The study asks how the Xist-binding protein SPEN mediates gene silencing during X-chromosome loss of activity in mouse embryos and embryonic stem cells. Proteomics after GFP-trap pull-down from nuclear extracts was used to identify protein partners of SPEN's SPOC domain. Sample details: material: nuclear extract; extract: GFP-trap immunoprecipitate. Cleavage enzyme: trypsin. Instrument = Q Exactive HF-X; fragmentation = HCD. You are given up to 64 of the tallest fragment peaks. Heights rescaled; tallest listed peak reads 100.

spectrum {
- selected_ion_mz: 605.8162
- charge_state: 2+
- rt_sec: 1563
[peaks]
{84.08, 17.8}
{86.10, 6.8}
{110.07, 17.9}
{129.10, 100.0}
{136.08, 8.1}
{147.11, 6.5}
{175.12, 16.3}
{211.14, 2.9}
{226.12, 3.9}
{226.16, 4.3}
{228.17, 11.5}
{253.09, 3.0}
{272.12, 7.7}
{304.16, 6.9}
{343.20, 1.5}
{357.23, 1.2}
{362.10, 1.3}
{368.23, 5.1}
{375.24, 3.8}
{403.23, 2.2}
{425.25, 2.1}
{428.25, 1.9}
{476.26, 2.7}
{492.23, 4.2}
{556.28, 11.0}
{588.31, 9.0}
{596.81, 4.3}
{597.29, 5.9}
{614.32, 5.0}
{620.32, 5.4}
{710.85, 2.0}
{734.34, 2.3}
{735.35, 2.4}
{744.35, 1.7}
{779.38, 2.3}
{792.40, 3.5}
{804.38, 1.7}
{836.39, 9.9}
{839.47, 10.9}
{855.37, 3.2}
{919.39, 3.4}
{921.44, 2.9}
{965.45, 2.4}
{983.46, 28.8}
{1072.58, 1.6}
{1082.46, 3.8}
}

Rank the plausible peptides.
1. VKFTDDRVCK | firm, 99%

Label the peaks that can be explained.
{"y1": 147.11, "y5": 620.32, "y6": 735.35, "y7": 836.39, "y8": 983.46, "y8++": 492.23, "y9++": 556.28, "b2": 228.17, "b3": 375.24, "y1-H2O": 129.10, "y8-H2O": 965.45, "b2-NH3": 211.14, "b3-H2O": 357.23, "prec-H2O++": 596.81, "Imm-K-NH3": 84.08}

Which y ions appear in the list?
y1, y5, y6, y7, y8 and y9.